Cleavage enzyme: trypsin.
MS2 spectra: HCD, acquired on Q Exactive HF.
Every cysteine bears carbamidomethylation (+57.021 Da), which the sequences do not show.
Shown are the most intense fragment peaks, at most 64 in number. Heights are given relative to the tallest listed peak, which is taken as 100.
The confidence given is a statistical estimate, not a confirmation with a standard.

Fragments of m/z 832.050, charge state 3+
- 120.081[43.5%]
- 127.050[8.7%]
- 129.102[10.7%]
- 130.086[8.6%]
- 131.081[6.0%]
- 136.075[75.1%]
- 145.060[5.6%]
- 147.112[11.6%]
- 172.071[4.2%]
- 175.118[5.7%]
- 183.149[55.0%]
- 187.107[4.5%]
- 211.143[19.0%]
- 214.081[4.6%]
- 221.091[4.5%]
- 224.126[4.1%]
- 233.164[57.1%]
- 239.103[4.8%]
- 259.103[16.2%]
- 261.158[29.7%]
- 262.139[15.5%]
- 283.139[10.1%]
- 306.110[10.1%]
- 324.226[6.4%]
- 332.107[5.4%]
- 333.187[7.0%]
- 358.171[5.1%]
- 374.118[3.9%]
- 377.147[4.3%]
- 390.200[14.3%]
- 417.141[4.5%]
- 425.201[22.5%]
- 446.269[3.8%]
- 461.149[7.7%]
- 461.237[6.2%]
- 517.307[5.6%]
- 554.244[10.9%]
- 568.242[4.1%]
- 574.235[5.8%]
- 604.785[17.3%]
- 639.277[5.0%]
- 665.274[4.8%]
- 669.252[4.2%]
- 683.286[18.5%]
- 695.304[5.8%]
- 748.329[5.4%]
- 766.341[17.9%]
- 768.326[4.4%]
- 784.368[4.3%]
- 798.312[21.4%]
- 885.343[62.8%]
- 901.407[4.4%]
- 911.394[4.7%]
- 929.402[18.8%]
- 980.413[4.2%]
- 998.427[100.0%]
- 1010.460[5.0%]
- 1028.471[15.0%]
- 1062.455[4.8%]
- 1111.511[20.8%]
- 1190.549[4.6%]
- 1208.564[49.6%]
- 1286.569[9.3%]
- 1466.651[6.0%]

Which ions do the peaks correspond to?
y1 147.112; y2 262.139; y3 425.201; y4 554.244; y5 683.286; y6 798.312; y7 885.343; y8 998.427; y9 1111.511; y10 1208.564; y10^2 604.785; y13 1466.651; b2 261.158; b3 390.200; b4 461.237; b6 695.304; b7 766.341; b8 929.402; b9 1028.471; b12 1286.569; y1-18 129.102; y1-17 130.086; y5-18 665.274; y8-18 980.413; y10-18 1190.549; b7-18 748.329; b8-18 911.394; b9-18 1010.460; a2 233.164; a8 901.407; int. SG-18 127.050; int. SG 145.060; int. GN 172.071; int. PI-28 183.149; int. VS 187.107; int. PI 211.143; int. SGN 259.103; int. ASM(ox) 306.110; int. PIL 324.226; int. SDE 332.107; int. VSGN 358.171; int. DEE 374.118; int. ASM(ox)A 377.147; int. SDEE 461.149; imm. F 120.081; imm. Y 136.075

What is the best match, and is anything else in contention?
FLEASM(ox)AYVSGNPILSDEEYDK (99%)

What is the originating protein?
PGR5-like protein 1B, chloroplastic (PGRL1B, Q8GYC7, Arabidopsis thaliana), residues 132 to 153; it is shared, with other genes numbering 3.

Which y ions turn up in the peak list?
y1, y2, y3, y4, y5, y6, y7, y8, y9, y10 and y13.